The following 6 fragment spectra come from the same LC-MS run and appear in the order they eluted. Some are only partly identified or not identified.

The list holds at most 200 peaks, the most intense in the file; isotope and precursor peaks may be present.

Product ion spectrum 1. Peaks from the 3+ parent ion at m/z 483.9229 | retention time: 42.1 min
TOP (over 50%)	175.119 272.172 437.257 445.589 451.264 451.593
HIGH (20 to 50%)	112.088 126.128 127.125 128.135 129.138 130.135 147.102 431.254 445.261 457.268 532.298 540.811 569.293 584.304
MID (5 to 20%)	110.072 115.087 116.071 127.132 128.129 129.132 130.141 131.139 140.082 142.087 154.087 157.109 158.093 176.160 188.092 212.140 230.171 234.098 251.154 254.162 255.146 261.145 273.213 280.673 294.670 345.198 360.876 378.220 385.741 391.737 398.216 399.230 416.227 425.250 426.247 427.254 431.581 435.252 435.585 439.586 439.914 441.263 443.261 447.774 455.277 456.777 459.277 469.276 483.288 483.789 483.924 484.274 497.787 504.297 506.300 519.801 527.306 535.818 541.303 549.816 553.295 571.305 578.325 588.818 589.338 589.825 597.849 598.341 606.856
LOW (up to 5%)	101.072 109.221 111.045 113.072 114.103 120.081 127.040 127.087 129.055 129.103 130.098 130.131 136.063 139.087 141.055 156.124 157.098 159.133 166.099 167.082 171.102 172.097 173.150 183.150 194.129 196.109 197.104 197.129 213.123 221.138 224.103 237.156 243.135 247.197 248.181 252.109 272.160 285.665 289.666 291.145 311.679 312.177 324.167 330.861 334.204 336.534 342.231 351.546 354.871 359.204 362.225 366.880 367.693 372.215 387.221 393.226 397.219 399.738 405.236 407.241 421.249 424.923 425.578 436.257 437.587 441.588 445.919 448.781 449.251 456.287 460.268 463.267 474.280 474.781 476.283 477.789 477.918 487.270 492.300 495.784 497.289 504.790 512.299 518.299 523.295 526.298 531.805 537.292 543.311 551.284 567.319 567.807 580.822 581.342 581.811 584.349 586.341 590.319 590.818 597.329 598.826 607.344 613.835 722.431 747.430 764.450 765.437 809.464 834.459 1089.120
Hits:
1. (+229.16)-DRSPIRGS(+79.97)PR: 99%
Annotation: immonium R-NH3 112.09; reporter 126.13; reporter 127.13; reporter 127.13; reporter 128.13; reporter 128.14; reporter 129.13; reporter 129.14; reporter 130.13; reporter 130.14; reporter 130.14; reporter 131.14; y_1-H2O 157.11; y_1-NH3 158.09; y_3-H3PO4++ 171.10; y_1 175.12; whole tag 230.17; b_2++ 251.15; y_2-H2O 254.16; y_2-NH3 255.15; y_2 272.17; b_3-H2O++ 285.67; b_3++ 294.67; y_6-H3PO4++ 334.20; b_1 345.20; y_4-H3PO4 398.22; b_5++ 399.74; y_8-H3PO4++ 426.25; precursor-H3PO4+++ 451.26; b_6-NH3++ 469.28; b_6++ 477.79; precursor-H2O+++ 477.92; precursor+++ 483.92; b_7-H2O++ 497.29; b_7-NH3++ 497.79; y_9-H3PO4++ 504.30; b_7++ 506.30; b_8-H3PO4++ 540.81; b_3-NH3 571.31; b_9-H3PO4++ 589.34; y_7-H3PO4 764.45

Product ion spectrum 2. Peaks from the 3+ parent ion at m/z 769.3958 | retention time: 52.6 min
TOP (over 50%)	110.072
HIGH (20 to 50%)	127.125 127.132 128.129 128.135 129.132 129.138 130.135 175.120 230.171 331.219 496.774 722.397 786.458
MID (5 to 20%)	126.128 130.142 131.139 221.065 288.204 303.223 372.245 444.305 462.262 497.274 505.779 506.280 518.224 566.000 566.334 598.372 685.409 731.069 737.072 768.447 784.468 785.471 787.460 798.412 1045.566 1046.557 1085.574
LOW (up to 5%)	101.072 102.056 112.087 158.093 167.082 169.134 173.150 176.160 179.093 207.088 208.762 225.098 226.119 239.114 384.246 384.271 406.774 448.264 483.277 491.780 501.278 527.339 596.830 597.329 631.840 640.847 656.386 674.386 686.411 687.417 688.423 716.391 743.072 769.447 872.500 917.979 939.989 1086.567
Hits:
1. (+229.16)-TPVASTHSISSATT(+79.97)PDRIR: 35%
2. (+229.16)-TPVASTHSIS(+79.97)SATTPDRIR: 30%
3. (+229.16)-TPVASTHS(+79.97)ISSATTPDRIR: 10%
4. (+229.16)-TPVASTHSISS(+79.97)ATTPDRIR: 10%
Too few site-determining ions to place the modification firmly.
Annotation, assuming the first: immonium H 110.07; immonium R-NH3 112.09; reporter 126.13; reporter 127.13; reporter 127.13; reporter 128.13; reporter 128.14; reporter 129.13; reporter 129.14; reporter 130.14; reporter 130.14; reporter 131.14; y_1-NH3 158.09; y_1 175.12; int HS-H2O 207.09; int HS 225.10; whole tag 230.17; int TH 239.11; y_2 288.20; a_1 303.22; b_1 331.22; y_3 444.31; b_7++ 462.26; b_8-H2O++ 496.77; b_8-H2O++ 13C 497.27; b_8++ 505.78; b_8++ 13C 506.28; b_3 527.34; b_10-H2O++ 596.83; b_10-H2O++ 13C 597.33; b_4 598.37; y_5 656.39; b_5 685.41; b_5 13C 686.41; b_6 786.46; b_6 13C 787.46; y_10-H3PO4 1085.57

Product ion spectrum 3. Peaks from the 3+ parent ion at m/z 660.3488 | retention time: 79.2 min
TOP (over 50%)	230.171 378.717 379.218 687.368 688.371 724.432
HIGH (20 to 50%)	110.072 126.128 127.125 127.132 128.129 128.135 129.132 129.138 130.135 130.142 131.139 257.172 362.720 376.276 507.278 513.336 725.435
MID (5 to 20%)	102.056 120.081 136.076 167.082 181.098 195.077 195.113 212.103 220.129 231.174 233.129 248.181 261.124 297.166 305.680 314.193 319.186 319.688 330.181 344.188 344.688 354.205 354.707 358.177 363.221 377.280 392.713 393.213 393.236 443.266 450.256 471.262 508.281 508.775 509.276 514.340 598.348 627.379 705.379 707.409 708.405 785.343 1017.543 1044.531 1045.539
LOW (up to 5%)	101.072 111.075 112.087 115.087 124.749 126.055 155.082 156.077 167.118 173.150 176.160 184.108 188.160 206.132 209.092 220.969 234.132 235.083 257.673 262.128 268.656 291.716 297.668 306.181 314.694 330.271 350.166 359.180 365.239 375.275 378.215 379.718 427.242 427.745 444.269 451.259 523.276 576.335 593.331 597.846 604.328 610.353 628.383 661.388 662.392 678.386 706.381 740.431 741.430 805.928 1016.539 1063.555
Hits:
1. (+229.16)-YGGPT(+79.97)PPYIPNHK(+229.16): 99%
Annotation: immonium H 110.07; immonium H 13C 111.08; reporter 126.13; reporter 127.13; reporter 127.13; reporter 128.13; reporter 128.14; reporter 129.13; reporter 129.14; reporter 130.14; reporter 130.14; reporter 131.14; immonium Y 136.08; int GP 155.08; int PP-CO 167.12; int PN-CO 184.11; int PP 195.11; int PN 212.10; whole tag 230.17; whole tag 13C 231.17; int PY-CO 233.13; int PY-CO 13C 234.13; y_2++ 257.17; y_2++ 13C 257.67; int PY 261.12; int PY 13C 262.13; y_3-NH3++ 305.68; y_3-NH3++ 13C 306.18; y_3++ 314.19; y_3++ 13C 314.69; y_4-NH3++ 354.21; y_4-NH3++ 13C 354.71; int PPY 358.18; int PPY 13C 359.18; y_4++ 362.72; y_4++ 13C 363.22; a_1 365.24; y_1 376.28; y_1 13C 377.28; b_1 393.24; b_2 450.26; b_2 13C 451.26; int PPYI 471.26; b_3 507.28; b_3 13C 508.28; y_2 513.34; y_2 13C 514.34; a_4 576.34; y_8++ 597.85; b_4 604.33; y_3-NH3 610.35; y_3 627.38; y_3 13C 628.38; b_5-H3PO4 687.37; b_5-H3PO4 13C 688.37; y_4-NH3 707.41; y_4 724.43; y_4 13C 725.44; b_5 785.34; b_8-H3PO4 1044.53

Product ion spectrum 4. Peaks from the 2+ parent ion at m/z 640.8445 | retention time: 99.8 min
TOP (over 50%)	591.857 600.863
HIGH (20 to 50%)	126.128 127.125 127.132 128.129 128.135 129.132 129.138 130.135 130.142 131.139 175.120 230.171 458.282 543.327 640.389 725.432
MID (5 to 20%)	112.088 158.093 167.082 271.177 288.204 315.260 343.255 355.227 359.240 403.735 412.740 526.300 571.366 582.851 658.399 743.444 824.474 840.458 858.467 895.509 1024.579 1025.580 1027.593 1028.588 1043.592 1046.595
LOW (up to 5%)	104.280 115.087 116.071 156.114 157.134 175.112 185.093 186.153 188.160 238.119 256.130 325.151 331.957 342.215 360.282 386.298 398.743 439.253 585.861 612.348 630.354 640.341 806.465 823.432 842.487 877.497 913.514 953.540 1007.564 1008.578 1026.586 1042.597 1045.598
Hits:
1. (+229.16)-IDIS(+79.97)PSALR: 98%
Annotation: immonium R-NH3 112.09; reporter 126.13; reporter 127.13; reporter 127.13; reporter 128.13; reporter 128.14; reporter 129.13; reporter 129.14; reporter 130.14; reporter 130.14; reporter 131.14; y_1-NH3 158.09; int PS-H2O 167.08; y_1 175.12; int PS 185.09; whole tag 230.17; int PSA-H2O 238.12; int PSA 256.13; y_2-NH3 271.18; y_2 288.20; a_1 315.26; y_3-NH3 342.22; b_1 343.26; y_3 359.24; b_2 458.28; y_5-NH3 526.30; y_5 543.33; b_3 571.37; precursor-H3PO4++ 591.86; y_6-H3PO4 612.35; y_7-H3PO4 725.43; b_6-H3PO4 824.47; y_8-H3PO4 840.46; b_7-H3PO4 895.51

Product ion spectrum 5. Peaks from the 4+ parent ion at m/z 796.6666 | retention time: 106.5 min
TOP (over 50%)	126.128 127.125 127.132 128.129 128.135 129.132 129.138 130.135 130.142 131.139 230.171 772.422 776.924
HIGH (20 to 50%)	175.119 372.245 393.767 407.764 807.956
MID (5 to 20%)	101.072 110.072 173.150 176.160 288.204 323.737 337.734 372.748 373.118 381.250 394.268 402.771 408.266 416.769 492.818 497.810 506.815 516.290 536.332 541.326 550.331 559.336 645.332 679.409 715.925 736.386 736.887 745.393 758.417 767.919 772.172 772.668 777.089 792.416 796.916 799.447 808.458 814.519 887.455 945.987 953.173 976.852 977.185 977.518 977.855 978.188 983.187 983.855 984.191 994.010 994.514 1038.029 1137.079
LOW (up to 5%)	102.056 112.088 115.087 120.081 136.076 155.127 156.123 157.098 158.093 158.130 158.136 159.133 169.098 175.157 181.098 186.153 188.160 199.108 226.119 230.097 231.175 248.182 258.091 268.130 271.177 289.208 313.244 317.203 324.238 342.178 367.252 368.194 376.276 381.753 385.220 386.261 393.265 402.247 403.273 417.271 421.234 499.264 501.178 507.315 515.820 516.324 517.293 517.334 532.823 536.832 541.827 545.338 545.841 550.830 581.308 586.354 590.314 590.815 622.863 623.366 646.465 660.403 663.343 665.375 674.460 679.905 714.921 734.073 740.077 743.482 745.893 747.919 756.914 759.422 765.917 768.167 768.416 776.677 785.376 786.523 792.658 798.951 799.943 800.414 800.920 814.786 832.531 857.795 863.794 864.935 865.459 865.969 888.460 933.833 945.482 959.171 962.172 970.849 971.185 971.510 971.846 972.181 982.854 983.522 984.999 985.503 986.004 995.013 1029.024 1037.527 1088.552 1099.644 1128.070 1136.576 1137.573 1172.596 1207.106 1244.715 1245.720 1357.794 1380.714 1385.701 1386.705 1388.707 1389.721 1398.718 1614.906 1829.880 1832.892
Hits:
1. (+229.16)-SK(+229.16)S(+79.97)APTSPC(+57.02)DQELK(+229.16)ELENNIR: 75%
2. (+229.16)-SK(+229.16)SAPT(+79.97)SPC(+57.02)DQELK(+229.16)ELENNIR: 10%
3. (+229.16)-SK(+229.16)SAPTS(+79.97)PC(+57.02)DQELK(+229.16)ELENNIR: 10%
Too few site-determining ions to place the modification firmly.
Annotation, assuming the first: immonium Q 101.07; immonium E 102.06; immonium R-NH3 112.09; reporter 126.13; reporter 127.13; reporter 127.13; reporter 128.13; reporter 128.14; reporter 129.13; reporter 129.14; reporter 130.14; reporter 130.14; reporter 131.14; y_1-NH3 158.09; y_1 175.12; whole tag 230.17; whole tag 13C 231.18; y_2-NH3 271.18; y_2 288.20; b_1 317.20; b_2++ 337.73; int NNI 342.18; b_3-H3PO4++ 372.25; b_3-H3PO4++ 13C 372.75; int PC(+57.02)D 373.12; y_3-NH3 385.22; y_3 402.25; b_4-H3PO4++ 407.76; b_4-H3PO4++ 13C 408.27; b_3++ 421.23; y_4-NH3 499.26; int PC(+57.02)DQ 501.18; b_6-H3PO4++ 506.82; b_6-H3PO4++ 13C 507.32; y_4 516.29; y_4 13C 517.29; b_7-H3PO4++ 550.33; b_7-H3PO4++ 13C 550.83; b_7-H2O++ 590.31; b_7-H2O++ 13C 590.82; y_8++ 622.86; y_8++ 13C 623.37; y_5 645.33; a_2 646.47; b_2 674.46; y_9++ 679.41; y_9++ 13C 679.91; b_10-H3PO4++ 736.39; b_10-H3PO4++ 13C 736.89; b_3-H3PO4 743.48; y_6 758.42; y_6 13C 759.42; precursor-H3PO4++++ 772.17; b_10++ 785.38; precursor-NH3++++ 792.42; y_11-H2O++ 798.95; y_11-NH3++ 799.45; y_11-NH3++ 13C 799.94; b_11-H3PO4++ 800.41; b_11-H3PO4++ 13C 800.92; y_11++ 807.96; y_11++ 13C 808.46; b_4-H3PO4 814.52; b_12-H3PO4++ 864.94; y_7 887.46; y_7 13C 888.46; y_13++ 945.48; y_13++ 13C 945.99; y_14-H2O++ 985.00; y_14-NH3++ 985.50; y_14-NH3++ 13C 986.00; y_14++ 994.01; y_14++ 13C 994.51; y_14++ 13C2 995.01; y_15++ 1037.53; y_15++ 13C 1038.03; b_7-H3PO4 1099.64; y_17-NH3++ 1128.07; y_17++ 1136.58; y_8 1244.72; y_8 13C 1245.72; y_9 1357.79; y_11 1614.91

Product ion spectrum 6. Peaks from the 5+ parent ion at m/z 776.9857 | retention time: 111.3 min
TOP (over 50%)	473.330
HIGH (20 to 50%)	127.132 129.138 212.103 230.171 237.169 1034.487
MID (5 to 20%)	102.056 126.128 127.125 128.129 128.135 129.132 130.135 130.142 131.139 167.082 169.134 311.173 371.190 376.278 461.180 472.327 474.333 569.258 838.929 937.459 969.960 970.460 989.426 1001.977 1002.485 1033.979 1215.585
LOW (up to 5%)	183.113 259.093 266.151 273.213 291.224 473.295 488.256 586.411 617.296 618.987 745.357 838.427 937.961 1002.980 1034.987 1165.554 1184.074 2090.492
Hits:
1. (+229.16)-EEEQEDLTK(+229.16)DM(+15.99)DEPS(+79.97)PVPNVEEVTLPK(+229.16): 80%
2. (+229.16)-EEEQEDLTK(+229.16)DM(+15.99)DEPSPVPNVEEVT(+79.97)LPK(+229.16): 10%
Too few site-determining ions to place the modification firmly.
Annotation, assuming the first: immonium E 102.06; reporter 126.13; reporter 127.13; reporter 127.13; reporter 128.13; reporter 128.14; reporter 129.13; reporter 129.14; reporter 130.14; reporter 130.14; reporter 131.14; int PN 212.10; whole tag 230.17; y_2++ 237.17; int EE 259.09; int VPN 311.17; y_1 376.28; int PS(+79.97)PV 461.18; int K(+229.16)D 473.30; y_2 473.33; y_2 13C 474.33; b_2 488.26; int PNVEE 569.26; y_3 586.41; b_3 617.30; b_4 745.36; b_10++ 838.43; b_6 989.43; b_13++ 1033.98; b_13++ 13C 1034.49; b_13++ 13C2 1034.99; b_16-H3PO4++ 1165.55

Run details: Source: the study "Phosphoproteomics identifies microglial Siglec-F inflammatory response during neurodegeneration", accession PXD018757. Organism: Mus musculus. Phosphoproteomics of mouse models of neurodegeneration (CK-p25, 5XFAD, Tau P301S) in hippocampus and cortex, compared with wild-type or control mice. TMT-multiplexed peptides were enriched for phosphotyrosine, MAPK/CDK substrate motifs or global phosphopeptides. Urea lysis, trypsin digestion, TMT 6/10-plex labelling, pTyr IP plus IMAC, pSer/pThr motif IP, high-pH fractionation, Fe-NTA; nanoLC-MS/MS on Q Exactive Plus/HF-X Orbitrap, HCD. Experimental condition: method: TMT labelled, phosphopeptide enrichment, LC-MS/MS. Peptides were generated by digestion with trypsin. Precursors were fragmented using HCD.